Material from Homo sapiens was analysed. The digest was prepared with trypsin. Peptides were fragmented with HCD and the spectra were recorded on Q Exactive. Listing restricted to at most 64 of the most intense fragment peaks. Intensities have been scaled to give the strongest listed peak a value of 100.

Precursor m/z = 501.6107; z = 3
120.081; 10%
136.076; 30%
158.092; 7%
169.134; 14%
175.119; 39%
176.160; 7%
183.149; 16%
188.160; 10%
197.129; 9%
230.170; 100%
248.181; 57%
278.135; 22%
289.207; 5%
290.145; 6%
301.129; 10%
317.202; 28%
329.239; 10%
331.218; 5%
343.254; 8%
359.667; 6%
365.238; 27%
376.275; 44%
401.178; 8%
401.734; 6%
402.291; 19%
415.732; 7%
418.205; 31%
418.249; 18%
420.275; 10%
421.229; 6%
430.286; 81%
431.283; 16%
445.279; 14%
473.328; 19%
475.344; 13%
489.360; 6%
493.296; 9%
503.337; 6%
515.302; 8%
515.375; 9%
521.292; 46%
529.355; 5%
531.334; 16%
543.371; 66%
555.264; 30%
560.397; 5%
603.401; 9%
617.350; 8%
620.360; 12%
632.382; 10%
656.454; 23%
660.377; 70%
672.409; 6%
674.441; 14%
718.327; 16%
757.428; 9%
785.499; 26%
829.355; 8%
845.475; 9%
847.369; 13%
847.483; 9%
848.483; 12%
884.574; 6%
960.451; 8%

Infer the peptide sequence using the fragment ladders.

The precursor at m/z 501.6107 with charge 3+ has a neutral mass of 1501.810 Da.

y series, read from the C-terminus, beginning at water plus a proton (19.018):
y1 175.119: +156.101 = R
y2 290.145: +115.026 = D
y3 418.205: +128.060 = Q
y4 555.264: +137.059 = H
y5 718.327: +163.063 = Y
y6 847.369: +129.042 = E
y7 960.451: +113.082 = L/I
Mass difference, last y ion to MH+: 542.37 = a gap, left open

The b ions, taken from the N-terminus, build up from a proton (1.007):
b1 317.202: +316.195 = S with the terminal +229.16
b2 430.286: +113.084 = L/I
b3 543.371: +113.085 = L/I
b4 656.454: +113.083 = L/I
b5 785.499: +129.045 = E

Record: peptide [TMT6plex]-SIILEYHQDR, matched; mass 1501.809 Da, calculated. The steps do not tell L from I, so the letters chosen there are not shown by the ladders.

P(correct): 0.99
Peak annotations: imm Y (136.076) | y1-NH3 (158.092) | y1 (175.119) | whole tag (230.170) | y4++ (278.135) | a1 (289.207) | y2 (290.145) | int YH (301.129) | b1 (317.202) | y5++ (359.667) | y3-NH3 (401.178) | a2 (402.291) | y3 (418.205) | b2 (430.286) | a3 (515.375) | b3 (543.371) | y4 (555.264) | b4 (656.454) | y5 (718.327) | b5 (785.499) | y6-H2O (829.355) | y6 (847.369) | y7 (960.451)